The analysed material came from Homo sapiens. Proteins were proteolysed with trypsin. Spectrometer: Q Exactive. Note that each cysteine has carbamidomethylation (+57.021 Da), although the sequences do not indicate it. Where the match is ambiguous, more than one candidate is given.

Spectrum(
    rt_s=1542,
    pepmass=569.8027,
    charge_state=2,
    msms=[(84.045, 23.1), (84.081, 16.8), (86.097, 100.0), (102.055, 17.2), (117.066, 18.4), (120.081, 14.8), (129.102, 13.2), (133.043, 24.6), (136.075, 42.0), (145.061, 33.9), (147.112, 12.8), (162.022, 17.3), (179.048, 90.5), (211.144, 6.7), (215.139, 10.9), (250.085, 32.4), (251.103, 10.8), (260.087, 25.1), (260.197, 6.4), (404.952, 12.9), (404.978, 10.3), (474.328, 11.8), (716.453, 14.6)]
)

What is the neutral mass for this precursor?
Subtract 1.00728 from the m/z and multiply the result by 2: 1137.591 Da.

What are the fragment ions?
y1 +K = 147.112; y2 +L = 260.197; y4 +TL = 474.328; y6 +EI = 716.453; b2 +SG = 145.061; b3 +D = 260.087; y1-H2O = 129.102; a2 = 117.066; int(IT) = 215.139; immonium E-H2O = 84.045; immonium K-NH3 = 84.081; immonium L/I = 86.097; immonium E = 102.055; immonium Y = 136.075

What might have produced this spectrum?
SGDYEITLLK
Est. probability: 99%
Runners-up: none close

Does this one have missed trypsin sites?
There are none.